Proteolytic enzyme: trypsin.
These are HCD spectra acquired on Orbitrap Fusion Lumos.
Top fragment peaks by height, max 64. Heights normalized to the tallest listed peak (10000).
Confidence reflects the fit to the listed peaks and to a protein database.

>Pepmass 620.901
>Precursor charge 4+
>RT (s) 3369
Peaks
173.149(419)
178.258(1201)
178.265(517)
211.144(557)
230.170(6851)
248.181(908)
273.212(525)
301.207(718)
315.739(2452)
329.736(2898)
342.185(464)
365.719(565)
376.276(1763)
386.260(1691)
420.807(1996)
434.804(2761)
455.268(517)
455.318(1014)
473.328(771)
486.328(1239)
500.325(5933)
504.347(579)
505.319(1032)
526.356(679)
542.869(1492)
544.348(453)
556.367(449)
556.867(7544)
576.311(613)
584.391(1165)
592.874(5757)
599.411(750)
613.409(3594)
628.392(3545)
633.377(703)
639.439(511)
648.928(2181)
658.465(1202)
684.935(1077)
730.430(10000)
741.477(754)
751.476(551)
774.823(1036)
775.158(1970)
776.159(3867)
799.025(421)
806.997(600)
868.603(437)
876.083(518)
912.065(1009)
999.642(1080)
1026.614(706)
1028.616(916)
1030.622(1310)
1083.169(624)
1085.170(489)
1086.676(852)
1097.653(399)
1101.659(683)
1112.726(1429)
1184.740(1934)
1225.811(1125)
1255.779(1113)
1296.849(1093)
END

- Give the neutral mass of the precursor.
  That works out to 2479.575 Da: (m/z − 1.00728) × 4.

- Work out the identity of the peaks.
  - y_4, 730.43
- b_6²⁺, 556.87
- intact tag, 230.17
- b_5²⁺, 500.33
- y_6²⁺, 592.87
- b_7²⁺, 613.41
- y_7²⁺, 628.39
- b_2²⁺, 329.74
- b_4²⁺, 434.80
- b_8²⁺, 648.93
- y_6, 1184.74
- y_1, 376.28
- b_6, 1112.73
- b_2, 658.47
- b_10³⁺, 584.39
- b_7, 1225.81
- y_7, 1255.78
- b_8, 1296.85
- b_5, 999.64
- y_8²⁺, 684.94
- y_2, 505.32
- K[TMT6plex]P internal, 455.32
- y_12²⁺, 912.07
- y_9²⁺, 741.48
- b_1, 301.21
- y_3, 633.38
- APK[TMT6plex] internal, 526.36
- y_10²⁺, 807.00
- y_4²⁺, 365.72
- PL internal, 211.14
- a_1, 273.21
- b_10²⁺, 876.08
- PLML internal, 455.27
- IAPK[TMT6plex] internal, 639.44
- PLM internal, 342.19
- y_5²⁺, 544.35
- b_4, 868.60

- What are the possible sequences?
  [TMT6plex]-AK[TMT6plex]PLMLIAPK[TMT6plex]PQEK[TMT6plex]
How sure: confident
Other candidates: none

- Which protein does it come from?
  Activity-dependent neuroprotector homeobox protein (Adnp, G3HEU6), residues 265 to 278.

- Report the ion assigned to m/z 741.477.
  Ion: y_9²⁺. m/z: 741.477. Corresponds to the last 9 residues (LIAPKPQEK), charge 2+.

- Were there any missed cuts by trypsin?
  The peptide contains none.